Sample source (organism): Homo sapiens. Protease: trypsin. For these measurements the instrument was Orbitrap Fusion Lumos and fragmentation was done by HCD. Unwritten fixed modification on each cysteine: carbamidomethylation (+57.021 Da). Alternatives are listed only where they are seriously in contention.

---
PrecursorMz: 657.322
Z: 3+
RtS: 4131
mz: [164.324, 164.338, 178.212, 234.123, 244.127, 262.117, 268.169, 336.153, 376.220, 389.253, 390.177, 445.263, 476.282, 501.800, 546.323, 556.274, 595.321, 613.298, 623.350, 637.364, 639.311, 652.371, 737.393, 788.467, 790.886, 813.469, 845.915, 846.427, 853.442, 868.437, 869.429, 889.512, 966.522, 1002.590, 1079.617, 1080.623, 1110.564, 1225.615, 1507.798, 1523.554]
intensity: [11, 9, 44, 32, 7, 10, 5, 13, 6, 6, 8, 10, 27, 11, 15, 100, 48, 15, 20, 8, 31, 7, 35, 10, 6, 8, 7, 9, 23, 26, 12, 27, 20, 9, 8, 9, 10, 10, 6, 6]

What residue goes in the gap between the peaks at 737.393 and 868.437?
Observed 131.044, residue mass 131.040, matched to methionine (M).

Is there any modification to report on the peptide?
Yes, the peptide bears a diglycine remnant of ubiquitin on K8.

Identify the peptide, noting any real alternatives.
NFQLNQDK(+114.04)MNFSTLR
ID confidence: 99%

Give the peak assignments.
234.12 is a2; 262.12 is b2; 336.15 is int. FST; 389.25 is y3; 390.18 is b3; 476.28 is y4; 613.30 is y9^2; 623.35 is y5; 737.39 is y6; 790.89 is y12^2; 845.92 is y13-H2O^2; 846.43 is y13-NH3^2; 868.44 is y7; 1110.56 is y8; 1225.62 is y9

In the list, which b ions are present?
b2 and b3.

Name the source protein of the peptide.
Proteasome maturation protein (POMP, Q9Y244), residues 54 to 68.